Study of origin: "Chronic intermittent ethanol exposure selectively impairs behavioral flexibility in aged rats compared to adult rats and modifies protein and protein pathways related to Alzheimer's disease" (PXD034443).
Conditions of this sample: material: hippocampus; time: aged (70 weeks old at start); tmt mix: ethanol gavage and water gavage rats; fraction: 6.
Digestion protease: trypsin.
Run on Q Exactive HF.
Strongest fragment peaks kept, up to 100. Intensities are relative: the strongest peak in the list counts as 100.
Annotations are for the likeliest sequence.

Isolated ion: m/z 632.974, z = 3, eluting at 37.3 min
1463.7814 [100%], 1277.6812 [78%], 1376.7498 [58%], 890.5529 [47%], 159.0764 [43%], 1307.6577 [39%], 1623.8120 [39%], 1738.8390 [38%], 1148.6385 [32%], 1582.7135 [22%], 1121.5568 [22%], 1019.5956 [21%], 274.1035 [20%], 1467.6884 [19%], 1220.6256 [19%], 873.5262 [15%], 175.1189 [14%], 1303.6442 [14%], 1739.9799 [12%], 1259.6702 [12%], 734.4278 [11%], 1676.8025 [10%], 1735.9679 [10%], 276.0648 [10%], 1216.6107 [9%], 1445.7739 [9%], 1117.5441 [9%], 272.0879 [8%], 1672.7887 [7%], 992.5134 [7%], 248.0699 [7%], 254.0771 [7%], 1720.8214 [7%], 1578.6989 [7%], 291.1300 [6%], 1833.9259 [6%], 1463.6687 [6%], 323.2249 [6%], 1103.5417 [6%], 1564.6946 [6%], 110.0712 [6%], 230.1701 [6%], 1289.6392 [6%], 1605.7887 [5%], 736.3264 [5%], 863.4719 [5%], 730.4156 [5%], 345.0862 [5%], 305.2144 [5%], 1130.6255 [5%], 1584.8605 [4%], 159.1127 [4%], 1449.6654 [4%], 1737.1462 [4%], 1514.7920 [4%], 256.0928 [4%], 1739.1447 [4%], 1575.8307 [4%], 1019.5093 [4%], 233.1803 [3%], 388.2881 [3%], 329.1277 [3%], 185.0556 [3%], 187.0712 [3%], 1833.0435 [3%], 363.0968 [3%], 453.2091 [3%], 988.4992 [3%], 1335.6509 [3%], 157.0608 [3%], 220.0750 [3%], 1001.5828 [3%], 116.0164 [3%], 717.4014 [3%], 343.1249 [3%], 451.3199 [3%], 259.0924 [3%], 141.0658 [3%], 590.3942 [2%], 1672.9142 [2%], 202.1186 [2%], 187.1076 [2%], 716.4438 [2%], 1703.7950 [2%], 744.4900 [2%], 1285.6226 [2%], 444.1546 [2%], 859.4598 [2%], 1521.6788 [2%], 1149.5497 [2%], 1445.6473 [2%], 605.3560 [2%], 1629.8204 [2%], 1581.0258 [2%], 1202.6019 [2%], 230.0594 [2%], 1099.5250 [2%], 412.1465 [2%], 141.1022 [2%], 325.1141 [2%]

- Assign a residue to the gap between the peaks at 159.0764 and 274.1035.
  Difference 115.0271, in line with aspartate (D) (residue mass 115.0269).

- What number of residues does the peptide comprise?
  The peptide has 13 residues.

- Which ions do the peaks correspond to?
  175.1189: y1 +R
890.5529: y4 +PWK(+304.21)
1019.5956: y5 +E
1148.6385: y6 +E
1277.6812: y7 +E
1376.7498: y8 +V
1463.7814: y9 +S
1623.8120: y10 +C(+57.02)
1738.8390: y11 +D
159.0764: b2 +SA
274.1035: b3 +D
590.3942: y2-NH3
873.5262: y4-NH3
1001.5828: y5-H2O
1130.6255: y6-H2O
1259.6702: y7-H2O
1445.7739: y9-H2O
1605.7887: y10-H2O
1720.8214: y11-H2O
141.0658: b2-H2O
256.0928: b3-H2O
159.1127: internal-SV-CO
187.0712: internal-AD
187.1076: internal-SV
220.0750: internal-C(+57.02)S-CO
230.0594: internal-C(+57.02)S-H2O
248.0699: internal-C(+57.02)S
259.0924: internal-EE
276.0648: internal-DC(+57.02)
345.0862: internal-DC(+57.02)S-H2O
363.0968: internal-DC(+57.02)S
716.4438: internal-PWK(+304.21)
305.2144: intact tag

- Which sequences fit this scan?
  1. SADC(+57.02)SVEEEPWK(+304.21)R | 0.99